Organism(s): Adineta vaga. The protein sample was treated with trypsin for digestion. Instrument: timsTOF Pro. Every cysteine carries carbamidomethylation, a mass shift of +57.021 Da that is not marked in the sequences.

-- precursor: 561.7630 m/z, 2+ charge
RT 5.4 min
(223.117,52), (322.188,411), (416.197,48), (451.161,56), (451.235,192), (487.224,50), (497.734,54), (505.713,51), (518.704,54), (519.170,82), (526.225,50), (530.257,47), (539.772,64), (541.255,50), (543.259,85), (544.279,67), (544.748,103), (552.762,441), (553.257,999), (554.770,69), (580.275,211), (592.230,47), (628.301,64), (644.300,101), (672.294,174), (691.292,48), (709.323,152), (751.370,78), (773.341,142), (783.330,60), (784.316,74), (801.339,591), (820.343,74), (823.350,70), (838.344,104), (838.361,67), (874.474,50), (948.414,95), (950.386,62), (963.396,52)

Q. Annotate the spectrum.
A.
* 322.188 = y2
* 451.235 = y3
* 497.734 = y7^2+
* 526.225 = b4-NH3
* 543.259 = b4
* 552.762 = prec-H2O^2+
* 553.257 = prec-NH3^2+
* 580.275 = y4
* 644.300 = a5
* 672.294 = b5
* 709.323 = y5
* 773.341 = a6
* 783.330 = b6-H2O
* 784.316 = b6-NH3
* 801.339 = b6
* 820.343 = y6-H2O
* 838.361 = y6
* 948.414 = b7

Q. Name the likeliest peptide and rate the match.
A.
1. QREEEEFR (almost certain, 99%)

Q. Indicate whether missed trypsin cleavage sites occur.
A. Missed cleavage count: 1; located after R2.